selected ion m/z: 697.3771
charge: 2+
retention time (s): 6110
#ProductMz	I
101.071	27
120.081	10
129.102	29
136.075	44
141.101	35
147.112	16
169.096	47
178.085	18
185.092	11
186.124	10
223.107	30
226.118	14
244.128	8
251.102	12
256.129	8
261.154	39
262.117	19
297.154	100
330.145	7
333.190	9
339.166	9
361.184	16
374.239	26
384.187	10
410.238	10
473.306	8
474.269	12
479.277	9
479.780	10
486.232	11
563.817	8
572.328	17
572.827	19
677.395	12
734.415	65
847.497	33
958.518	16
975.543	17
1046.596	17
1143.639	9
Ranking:
1) YSPAQIGGFVLNK [0.99]
Mods: none; Mass error: -0.4 ppm; Explained intensity: 85%; Bond coverage: 9 of 12; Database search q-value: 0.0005; Neutral mass: 1392.740 Da
Fragment ions: 101.071 (immonium Q) | 120.081 (immonium F) | 129.102 (y1-H2O) | 136.075 (immonium Y) | 141.101 (internal-PA-CO) | 147.112 (y1) | 169.096 (internal-PA) | 185.092 (internal-SP) | 223.107 (a2) | 244.128 (y2-NH3) | 251.102 (b2) | 256.129 (internal-SPA) | 261.154 (y2) | 262.117 (internal-GGF) | 297.154 (internal-PAQ) | 330.145 (b3-H2O) | 361.184 (internal-GGFV) | 374.239 (y3) | 384.187 (internal-SPAQ) | 410.238 (internal-PAQI) | 473.306 (y4) | 474.269 (internal-FVLN) | 563.817 (y11-NH3 2+) | 572.328 (y11 2+) | 572.827 (y11 2+ isotope) | 677.395 (y6) | 734.415 (y7) | 847.497 (y8) | 1046.596 (y10) | 1143.639 (y11)

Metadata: The peptides come from proteins digested with trypsin. Precursors were fragmented using HCD; instrument: Q Exactive.